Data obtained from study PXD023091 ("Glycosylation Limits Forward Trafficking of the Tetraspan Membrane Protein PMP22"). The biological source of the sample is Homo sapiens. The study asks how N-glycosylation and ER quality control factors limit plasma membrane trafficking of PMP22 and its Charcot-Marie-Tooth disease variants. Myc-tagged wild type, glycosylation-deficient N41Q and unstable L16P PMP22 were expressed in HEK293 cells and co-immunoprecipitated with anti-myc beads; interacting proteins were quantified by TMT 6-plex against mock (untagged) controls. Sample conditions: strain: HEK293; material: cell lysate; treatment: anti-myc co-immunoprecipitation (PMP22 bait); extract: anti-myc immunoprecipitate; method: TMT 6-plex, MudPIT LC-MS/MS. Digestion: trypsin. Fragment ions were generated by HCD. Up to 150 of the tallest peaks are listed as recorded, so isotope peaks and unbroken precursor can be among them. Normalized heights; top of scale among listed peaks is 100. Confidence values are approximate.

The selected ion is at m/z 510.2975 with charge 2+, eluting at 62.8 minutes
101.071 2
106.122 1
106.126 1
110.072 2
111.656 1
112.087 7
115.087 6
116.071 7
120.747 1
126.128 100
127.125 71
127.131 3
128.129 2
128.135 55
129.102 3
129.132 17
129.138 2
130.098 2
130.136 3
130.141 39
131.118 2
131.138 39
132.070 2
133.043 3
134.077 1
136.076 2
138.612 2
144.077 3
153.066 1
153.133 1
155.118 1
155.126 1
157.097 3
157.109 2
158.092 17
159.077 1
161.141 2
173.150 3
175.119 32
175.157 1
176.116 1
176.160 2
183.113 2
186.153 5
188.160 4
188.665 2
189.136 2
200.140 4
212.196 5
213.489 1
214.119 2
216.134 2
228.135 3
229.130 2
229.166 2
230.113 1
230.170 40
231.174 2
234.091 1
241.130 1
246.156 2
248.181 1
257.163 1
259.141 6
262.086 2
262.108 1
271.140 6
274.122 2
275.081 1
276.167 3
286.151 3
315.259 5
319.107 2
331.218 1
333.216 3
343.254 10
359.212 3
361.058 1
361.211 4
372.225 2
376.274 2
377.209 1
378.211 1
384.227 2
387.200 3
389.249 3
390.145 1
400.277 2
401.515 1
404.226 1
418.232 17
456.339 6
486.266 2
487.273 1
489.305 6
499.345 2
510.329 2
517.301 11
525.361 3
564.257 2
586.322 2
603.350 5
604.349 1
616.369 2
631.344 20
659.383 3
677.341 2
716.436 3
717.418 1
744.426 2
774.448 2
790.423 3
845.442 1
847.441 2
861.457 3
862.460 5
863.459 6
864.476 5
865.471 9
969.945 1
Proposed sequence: [TMT6plex]-MGVNLTR
Confidence in the match: probable
Molecular formula: C40[13C]4H79N12[15N]O12S | Theoretical neutral mass: 1018.5796 Da | Precursor mass error: +0.8 ppm | Share of listed intensity explained: 72% | Protein: Pyrroline-5-carboxylate reductase 2 (PYCR2, Q96C36) | Residues: 48-54 | Taxon: Homo sapiens | Observed mass: 1018.580 Da | Stretches of unproven order: none
Annotation: Imm-R-NH3 112.087 | reporter ion 126.128 | reporter ion 127.125 | reporter ion 127.131 | reporter ion 128.129 | reporter ion 128.135 | reporter ion 129.132 | reporter ion 129.138 | reporter ion 130.136 | reporter ion 130.141 | reporter ion 131.138 | y1-H2O 157.109 | y1-NH3 158.092 | y1 175.119 | tag ion 230.170 | tag ion 13C 231.174 | y2-NH3 259.141 | internal-GVN 271.140 | y2 276.167 | a1 333.216 | b1 361.211 | y3-NH3 372.225 | internal-GVNL 384.227 | y3 389.249 | b2 418.232 | y4-NH3 486.266 | a3 489.305 | b3 517.301 | a4 603.350 | a4 13C 604.349 | b4 631.344 | y6 659.383 | a5 716.436 | b5 744.426